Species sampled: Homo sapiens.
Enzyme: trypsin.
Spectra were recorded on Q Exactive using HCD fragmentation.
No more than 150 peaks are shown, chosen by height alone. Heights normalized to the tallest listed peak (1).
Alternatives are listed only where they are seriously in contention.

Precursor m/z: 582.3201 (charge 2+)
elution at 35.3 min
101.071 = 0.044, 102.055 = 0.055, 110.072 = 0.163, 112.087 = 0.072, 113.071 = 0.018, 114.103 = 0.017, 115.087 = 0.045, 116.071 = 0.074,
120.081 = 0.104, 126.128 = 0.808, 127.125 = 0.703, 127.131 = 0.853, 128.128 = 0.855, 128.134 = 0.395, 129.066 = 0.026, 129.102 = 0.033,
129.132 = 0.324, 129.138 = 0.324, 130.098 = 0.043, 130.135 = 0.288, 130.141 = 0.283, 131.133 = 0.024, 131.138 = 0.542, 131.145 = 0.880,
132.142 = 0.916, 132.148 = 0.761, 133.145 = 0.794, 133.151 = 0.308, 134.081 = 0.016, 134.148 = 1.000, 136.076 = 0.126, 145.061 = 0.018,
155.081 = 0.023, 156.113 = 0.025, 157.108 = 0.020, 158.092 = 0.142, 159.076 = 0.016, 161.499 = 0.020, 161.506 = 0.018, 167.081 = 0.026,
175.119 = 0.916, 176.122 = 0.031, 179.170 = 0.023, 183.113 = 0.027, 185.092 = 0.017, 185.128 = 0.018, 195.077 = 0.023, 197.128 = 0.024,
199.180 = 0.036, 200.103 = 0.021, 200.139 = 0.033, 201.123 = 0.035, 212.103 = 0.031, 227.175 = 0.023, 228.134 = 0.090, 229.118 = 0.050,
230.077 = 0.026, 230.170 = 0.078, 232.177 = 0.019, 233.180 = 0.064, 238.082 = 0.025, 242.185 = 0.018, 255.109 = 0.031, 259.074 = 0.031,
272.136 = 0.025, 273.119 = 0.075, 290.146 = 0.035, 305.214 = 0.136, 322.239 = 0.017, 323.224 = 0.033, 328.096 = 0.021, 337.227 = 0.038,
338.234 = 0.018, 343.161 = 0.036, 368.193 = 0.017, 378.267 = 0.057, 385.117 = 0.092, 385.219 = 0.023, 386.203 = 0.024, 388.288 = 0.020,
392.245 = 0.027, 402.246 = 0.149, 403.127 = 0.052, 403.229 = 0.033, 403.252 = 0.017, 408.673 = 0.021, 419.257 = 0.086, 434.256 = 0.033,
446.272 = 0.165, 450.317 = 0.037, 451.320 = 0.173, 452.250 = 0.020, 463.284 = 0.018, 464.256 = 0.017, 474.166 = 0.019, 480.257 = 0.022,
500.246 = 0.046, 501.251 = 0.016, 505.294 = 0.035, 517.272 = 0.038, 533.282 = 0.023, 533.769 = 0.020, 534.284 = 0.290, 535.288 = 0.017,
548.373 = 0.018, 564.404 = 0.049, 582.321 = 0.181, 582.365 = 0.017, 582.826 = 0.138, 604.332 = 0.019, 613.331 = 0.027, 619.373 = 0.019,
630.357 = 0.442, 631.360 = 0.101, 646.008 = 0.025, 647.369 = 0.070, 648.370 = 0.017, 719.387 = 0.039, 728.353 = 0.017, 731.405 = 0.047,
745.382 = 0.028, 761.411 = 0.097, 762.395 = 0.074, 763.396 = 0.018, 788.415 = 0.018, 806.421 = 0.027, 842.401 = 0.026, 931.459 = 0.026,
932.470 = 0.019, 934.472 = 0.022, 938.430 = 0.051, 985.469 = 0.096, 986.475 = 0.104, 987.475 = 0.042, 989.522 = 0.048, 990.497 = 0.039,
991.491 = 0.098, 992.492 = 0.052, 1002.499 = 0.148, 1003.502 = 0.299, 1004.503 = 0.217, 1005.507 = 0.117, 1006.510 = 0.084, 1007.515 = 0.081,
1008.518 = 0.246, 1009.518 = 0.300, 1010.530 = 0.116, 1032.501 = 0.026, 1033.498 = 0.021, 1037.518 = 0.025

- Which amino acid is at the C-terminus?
  It is arginine (R).

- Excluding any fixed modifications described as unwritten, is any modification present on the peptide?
  Yes, it bears a TMTpro tag on the N-terminus.

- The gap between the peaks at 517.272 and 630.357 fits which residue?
  The peaks are 113.085 apart, matching leucine or isoleucine (L/I) with residue mass 113.084.

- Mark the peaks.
  175.119 is y1 +R, 290.146 is y2 +D, 403.229 is y3 +L, 517.272 is y4 +N, 630.357 is y5 +L, 745.382 is y6 +D, 419.257 is b1 +[TMTpro]-N, 534.284 is b2 +D, 647.369 is b3 +L, 761.411 is b4 +N, 989.522 is b6 +LD, 157.108 is y1-H2O, 158.092 is y1-NH3, 272.136 is y2-H2O, 273.119 is y2-NH3, 385.219 is y3-H2O, 386.203 is y3-NH3, 500.246 is y4-NH3, 613.331 is y5-NH3, 728.353 is y6-NH3, 619.373 is a3, 582.321 is parent++, 343.161 is int(DLN), 112.087 is immonium R-NH3, 305.214 is intact tag, 126.128 is reporter, 127.125 is reporter, 127.131 is reporter, 128.128 is reporter, 128.134 is reporter, 129.132 is reporter, 129.138 is reporter, 130.135 is reporter, 130.141 is reporter, 131.133 is reporter, 131.138 is reporter, 131.145 is reporter, 132.142 is reporter, 132.148 is reporter, 133.145 is reporter, 133.151 is reporter, 134.148 is reporter, 176.122 is y1 M+1, 501.251 is y4-NH3 M+1, 535.288 is b2 M+1, 582.826 is parent++ M+1, 631.360 is y5 M+1, 648.370 is b3 M+1

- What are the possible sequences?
  [TMTpro]-NDLNLDR 98%

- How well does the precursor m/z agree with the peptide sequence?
  Computed m/z 582.3206, giving -0.9 ppm error.

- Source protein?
  DDB1- and CUL4-associated factor 6 (DCAF6, Q58WW2), residues 585 to 591.